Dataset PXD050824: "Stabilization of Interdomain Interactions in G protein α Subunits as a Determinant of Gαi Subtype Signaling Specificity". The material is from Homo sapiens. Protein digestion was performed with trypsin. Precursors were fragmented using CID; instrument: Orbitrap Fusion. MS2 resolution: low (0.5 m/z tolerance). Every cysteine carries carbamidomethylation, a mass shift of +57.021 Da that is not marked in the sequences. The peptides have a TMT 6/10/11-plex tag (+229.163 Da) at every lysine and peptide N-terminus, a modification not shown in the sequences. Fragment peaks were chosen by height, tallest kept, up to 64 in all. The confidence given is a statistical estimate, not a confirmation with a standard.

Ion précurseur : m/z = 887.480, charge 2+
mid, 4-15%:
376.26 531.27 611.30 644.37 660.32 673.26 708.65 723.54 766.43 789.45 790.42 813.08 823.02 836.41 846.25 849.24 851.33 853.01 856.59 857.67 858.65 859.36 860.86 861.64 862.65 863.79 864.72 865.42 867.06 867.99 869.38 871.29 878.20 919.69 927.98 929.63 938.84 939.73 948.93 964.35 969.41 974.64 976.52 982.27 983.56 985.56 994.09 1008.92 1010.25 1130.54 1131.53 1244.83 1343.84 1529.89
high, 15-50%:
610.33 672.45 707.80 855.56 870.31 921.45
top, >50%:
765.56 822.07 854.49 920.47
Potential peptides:
* TSIEEMPLNVADLI	secure
Explained intensity: 41%
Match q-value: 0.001
Source protein: Eukaryotic initiation factor 4A-I (EIF4A1, P60842)
Residues: 393-406
Protein's organism: Homo sapiens
Order not fixed by the main ion series: T1-I3, P7-L8, A11-D12
Fragment matches:
b6 920.47
y8 854.49
y8 M+1 855.56
b6 M+1 921.45
b8 1130.54
y9 985.56
b9 1244.83
b10 1343.84
b5 789.45
b12 1529.89
y6 644.37
b3 531.27
b4 660.32
b8 M+1 1131.53
y8-18 836.41
b5 M+1 790.42